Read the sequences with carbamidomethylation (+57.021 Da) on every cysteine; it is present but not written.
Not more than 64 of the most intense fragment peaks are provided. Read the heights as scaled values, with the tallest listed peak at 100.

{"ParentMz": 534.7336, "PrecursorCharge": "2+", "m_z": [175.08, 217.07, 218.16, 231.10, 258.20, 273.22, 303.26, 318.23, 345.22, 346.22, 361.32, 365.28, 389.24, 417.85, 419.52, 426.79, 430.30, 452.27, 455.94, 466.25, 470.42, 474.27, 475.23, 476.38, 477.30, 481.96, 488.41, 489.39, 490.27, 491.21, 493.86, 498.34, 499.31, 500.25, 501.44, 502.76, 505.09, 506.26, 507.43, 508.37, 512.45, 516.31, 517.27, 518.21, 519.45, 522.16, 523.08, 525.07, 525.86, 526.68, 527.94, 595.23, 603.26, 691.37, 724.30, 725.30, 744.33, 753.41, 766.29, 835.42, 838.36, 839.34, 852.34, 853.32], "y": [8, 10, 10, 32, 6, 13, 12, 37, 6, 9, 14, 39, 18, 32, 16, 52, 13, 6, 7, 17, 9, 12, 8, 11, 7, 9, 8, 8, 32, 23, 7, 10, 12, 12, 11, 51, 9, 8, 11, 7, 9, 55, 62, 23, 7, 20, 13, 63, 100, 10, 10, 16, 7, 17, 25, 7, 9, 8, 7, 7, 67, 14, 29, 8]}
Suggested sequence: SEQEEYQR - 99%
Monoisotopic mass: 1067.4520 Da
Matched intensity: 27%
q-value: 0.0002
Measured neutral mass: 1067.453 Da
Residues whose order the peaks leave open: S1-E2
Fragment assignments: precursor-H2O²⁺ = 525.86, y6²⁺ = 426.79, y6 = 852.34, y5 = 724.30, y3 = 466.25, y4 = 595.23, b4 = 474.27, y2 = 303.26, b2 = 217.07, y6+i = 853.32, y1 = 175.08, b5 = 603.26, y5+i = 725.30, y6-NH3 = 835.42, b6 = 766.29, b3 = 345.22

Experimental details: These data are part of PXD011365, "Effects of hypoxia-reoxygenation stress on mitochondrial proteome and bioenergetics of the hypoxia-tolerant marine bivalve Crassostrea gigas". Organism of origin: Magallana gigas. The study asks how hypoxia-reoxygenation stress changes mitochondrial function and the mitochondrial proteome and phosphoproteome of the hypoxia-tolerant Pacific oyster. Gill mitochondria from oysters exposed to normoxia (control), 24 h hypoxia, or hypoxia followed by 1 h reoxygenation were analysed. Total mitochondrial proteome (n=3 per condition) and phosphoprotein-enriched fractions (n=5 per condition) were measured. Sample details: material: gill mitochondria; extract: phosphoprotein-enriched mitochondrial proteins. Enzymatic digestion was performed using trypsin. Fragment masses are of low resolution, good to about 0.5 m/z.